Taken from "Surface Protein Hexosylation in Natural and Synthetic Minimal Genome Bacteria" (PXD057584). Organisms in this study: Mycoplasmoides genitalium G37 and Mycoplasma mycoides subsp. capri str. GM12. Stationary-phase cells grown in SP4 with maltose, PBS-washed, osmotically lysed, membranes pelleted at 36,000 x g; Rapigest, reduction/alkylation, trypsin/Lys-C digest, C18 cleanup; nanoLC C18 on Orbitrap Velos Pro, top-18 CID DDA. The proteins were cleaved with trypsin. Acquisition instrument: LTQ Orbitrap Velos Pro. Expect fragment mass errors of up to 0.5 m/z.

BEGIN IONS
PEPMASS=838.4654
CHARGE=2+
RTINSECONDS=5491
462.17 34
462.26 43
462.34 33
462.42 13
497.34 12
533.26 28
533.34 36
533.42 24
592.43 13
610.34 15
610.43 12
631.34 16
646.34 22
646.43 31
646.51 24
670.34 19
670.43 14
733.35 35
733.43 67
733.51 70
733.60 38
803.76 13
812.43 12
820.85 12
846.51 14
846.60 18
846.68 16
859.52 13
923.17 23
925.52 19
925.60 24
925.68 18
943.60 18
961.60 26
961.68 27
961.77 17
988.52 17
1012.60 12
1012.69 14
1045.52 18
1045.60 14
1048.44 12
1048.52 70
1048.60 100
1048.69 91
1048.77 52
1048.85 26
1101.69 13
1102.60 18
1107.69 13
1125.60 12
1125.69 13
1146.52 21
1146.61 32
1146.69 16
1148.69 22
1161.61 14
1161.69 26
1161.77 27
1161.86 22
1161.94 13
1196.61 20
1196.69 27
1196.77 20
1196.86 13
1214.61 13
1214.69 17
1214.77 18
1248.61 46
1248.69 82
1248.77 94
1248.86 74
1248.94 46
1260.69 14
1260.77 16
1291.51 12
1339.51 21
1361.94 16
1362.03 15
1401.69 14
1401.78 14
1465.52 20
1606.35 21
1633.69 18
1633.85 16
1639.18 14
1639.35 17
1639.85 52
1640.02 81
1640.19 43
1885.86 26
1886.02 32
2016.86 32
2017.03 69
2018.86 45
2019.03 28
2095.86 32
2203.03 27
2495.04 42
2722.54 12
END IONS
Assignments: 462.26 is y4; 533.34 is y5 +A; 646.43 is y6 +L; 733.51 is y7 +S; 846.60 is y8 +I; 961.68 is y9 +D; 1048.60 is y10 +S; 1161.77 is y11 +L; 1248.77 is y12 +S; 1361.94 is y13 +I; 943.60 is b10; 1214.77 is b13 +SLA; 497.34 is b6-H2O; 610.34 is b7-H2O; 812.43 is b9-H2O; 925.60 is b10-H2O; 1012.69 is b11-H2O; 1125.69 is b12-H2O; 1196.69 is b13-H2O
Putative IDs:
- SVGAISLSDISLASTVR: firm, 99%
Modified residues: none; Calculated monoisotopic mass: 1674.9152 Da; Precursor error: +0.6 ppm; Intensity explained: 22%; Cleavages seen: 10 of 16; Protein: Translation initiation factor IF-2 (infB, Q6MTQ0); Peptide ends: one end was not made by the enzyme; Residues the ladder does not order: S1-A4, S14-R17